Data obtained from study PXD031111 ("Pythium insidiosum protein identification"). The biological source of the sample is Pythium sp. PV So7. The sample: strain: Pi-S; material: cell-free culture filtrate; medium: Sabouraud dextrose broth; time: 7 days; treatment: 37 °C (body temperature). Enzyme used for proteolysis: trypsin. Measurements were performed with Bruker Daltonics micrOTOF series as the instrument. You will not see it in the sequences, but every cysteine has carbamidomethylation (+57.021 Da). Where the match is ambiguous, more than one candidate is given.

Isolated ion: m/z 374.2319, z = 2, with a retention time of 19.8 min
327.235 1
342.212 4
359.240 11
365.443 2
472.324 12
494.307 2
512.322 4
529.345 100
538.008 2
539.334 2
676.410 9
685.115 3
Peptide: AFGIALR
Confidence: toss-up
Close rivals: AFGLAIR (toss-up)
The sequence fits with Ile and with Leu.
Fragment annotation, assuming the first: y3-NH3+ at 342.212, y3+ at 359.240, y4+ at 472.324, y5-NH3+ at 512.322, y5+ at 529.345, y6+ at 676.410